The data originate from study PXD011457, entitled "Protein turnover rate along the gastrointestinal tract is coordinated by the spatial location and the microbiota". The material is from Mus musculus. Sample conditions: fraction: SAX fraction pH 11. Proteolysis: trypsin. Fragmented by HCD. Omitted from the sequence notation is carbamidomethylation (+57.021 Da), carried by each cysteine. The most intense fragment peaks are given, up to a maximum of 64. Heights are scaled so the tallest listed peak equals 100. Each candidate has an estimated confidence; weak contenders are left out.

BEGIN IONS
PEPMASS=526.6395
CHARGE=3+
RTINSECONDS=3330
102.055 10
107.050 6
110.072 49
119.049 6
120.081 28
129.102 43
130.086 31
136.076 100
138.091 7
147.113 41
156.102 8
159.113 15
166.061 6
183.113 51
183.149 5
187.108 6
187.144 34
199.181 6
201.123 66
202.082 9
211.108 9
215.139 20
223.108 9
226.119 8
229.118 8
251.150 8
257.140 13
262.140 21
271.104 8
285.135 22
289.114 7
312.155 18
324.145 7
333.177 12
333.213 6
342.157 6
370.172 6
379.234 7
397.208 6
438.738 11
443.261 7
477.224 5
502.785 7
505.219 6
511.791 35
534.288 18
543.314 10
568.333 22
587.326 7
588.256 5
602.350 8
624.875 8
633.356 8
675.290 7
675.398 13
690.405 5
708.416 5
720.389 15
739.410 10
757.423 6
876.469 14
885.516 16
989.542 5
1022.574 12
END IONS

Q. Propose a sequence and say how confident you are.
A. EVTLIHSRVPLADK - 99%

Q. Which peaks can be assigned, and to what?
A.
102.055,a(1)
110.072,imm(H)
129.102,y(1)-H2O
130.086,y(1)-NH3
147.113,y(1)
201.123,a(2)
211.108,b(2)-H2O
229.118,b(2)
262.140,y(2)
312.155,b(3)-H2O
333.177,y(3)
397.208,internal PLAD
443.261,y(8)²⁺
502.785,y(9)-H2O²⁺
511.791,y(9)²⁺
543.314,y(5)
568.333,y(10)²⁺
624.875,y(11)²⁺
675.398,y(12)²⁺
885.516,y(8)
1022.574,y(9)
Likely interfering peptide: HFGYTSYSVSNSVK [z=3] - b(2) 285.135, y(3) 333.213, b(3) 342.157, b(4) 505.219, y(5) 534.288, y(6) 633.356, y(7) 720.389